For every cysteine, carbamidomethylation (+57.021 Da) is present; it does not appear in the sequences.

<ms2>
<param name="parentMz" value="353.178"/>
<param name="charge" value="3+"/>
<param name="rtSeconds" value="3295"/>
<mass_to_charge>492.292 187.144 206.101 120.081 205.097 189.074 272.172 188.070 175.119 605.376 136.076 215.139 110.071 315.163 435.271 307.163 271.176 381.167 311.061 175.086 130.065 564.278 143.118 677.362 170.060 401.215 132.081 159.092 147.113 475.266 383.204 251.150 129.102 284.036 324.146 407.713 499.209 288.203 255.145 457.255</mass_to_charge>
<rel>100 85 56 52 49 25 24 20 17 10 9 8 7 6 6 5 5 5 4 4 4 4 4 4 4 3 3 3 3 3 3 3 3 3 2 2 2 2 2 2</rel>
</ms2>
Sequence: GWHLYEPR
Chance of being right: 0.90
Modifications: none
Formula: C50H68N14O12
Bonds covered: 6 of 7
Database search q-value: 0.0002
Observed mass: 1056.512 Da
Residues whose order the peaks leave open: G1-W2
Ion assignments: 272.172 (y2), 175.119 (y1), 136.076 (immonium Y), 110.071 (immonium H), 381.167 (b3), 564.278 (y4), 677.362 (y5), 401.215 (y3), 159.092 (immonium W), 383.204 (y3-H2O), 407.713 (y6²⁺), 255.145 (y2-NH3)

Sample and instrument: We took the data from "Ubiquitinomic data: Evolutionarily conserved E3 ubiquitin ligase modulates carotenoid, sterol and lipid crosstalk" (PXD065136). Species: Phaffia rhodozyma. The enzyme used for digestion was trypsin. Instrument used: Q Exactive HF-X. Fragmentation used: HCD.